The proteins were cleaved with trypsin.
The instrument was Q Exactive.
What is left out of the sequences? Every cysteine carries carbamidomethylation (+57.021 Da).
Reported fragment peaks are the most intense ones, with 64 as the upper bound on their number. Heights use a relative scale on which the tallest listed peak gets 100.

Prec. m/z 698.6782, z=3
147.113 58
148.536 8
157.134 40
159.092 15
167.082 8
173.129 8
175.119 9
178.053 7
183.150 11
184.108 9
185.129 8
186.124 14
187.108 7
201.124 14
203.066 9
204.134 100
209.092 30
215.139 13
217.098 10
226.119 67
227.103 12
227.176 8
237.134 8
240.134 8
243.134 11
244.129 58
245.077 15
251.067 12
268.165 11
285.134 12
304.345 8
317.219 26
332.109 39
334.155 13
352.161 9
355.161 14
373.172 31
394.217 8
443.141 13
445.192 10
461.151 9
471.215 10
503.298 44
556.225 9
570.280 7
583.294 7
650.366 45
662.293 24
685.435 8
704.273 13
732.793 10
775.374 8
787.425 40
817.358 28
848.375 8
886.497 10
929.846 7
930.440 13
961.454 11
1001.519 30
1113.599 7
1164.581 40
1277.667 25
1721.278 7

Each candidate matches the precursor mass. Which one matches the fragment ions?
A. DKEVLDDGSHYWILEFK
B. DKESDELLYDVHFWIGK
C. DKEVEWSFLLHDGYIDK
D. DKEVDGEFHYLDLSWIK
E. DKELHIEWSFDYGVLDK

B fits best. b and y ions matched to peaks: 3 for A, 16 for B, 3 for C, 3 for D and 3 for E.

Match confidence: near certain
Annotated peaks:
mz,ion
147.113,y(1)
159.092,immonium W
186.124,y(2)-H2O
187.108,y(2)-NH3
203.066,SD internal
204.134,y(2)
215.139,EL-CO internal
226.119,b(2)-H2O
227.103,b(2)-NH3
227.176,LL internal
237.134,VH internal
243.134,EL internal
244.129,b(2)
245.077,DE internal
285.134,HF internal
317.219,y(3)
332.109,ESD internal
334.155,FW internal
352.161,DVH internal
355.161,b(3)-H2O
373.172,b(3)
394.217,y(6)++
445.192,SDEL internal
461.151,ESDE internal
471.215,HFW internal
503.298,y(4)
570.280,VHFW internal
650.366,y(5)
704.273,b(6)
787.425,y(6)
817.358,b(7)
886.497,y(7)
930.440,b(8)
1001.519,y(8)
1164.581,y(9)
1277.667,y(10)